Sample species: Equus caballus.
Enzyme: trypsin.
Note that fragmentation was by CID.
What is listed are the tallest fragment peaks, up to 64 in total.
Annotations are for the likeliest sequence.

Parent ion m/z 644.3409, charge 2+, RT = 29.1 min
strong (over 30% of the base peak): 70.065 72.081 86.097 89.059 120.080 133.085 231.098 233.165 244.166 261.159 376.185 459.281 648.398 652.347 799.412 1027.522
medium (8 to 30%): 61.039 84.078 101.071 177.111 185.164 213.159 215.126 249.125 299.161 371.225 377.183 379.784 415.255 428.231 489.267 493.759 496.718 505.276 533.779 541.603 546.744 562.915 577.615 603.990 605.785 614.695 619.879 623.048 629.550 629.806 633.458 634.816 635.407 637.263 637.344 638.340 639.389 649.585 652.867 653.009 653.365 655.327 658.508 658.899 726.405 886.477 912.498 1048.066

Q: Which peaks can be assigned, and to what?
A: y4 = 505.276 | y5 +F = 652.347 | y6 +F = 799.412 | y7 +I = 912.498 | y8 +D = 1027.522 | b2 +FI = 261.159 | b3 +D = 376.185 | b4 +I = 489.267 | a2 = 233.165 | P immonium = 70.065 | L/I immonium = 86.097 | F immonium = 120.080

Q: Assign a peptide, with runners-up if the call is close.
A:
* FIDIFFPNFK, probability 0.98

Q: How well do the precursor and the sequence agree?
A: Calculation gives m/z 644.3422, hence an error of -2.1 ppm.

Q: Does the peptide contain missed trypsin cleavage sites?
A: There are none.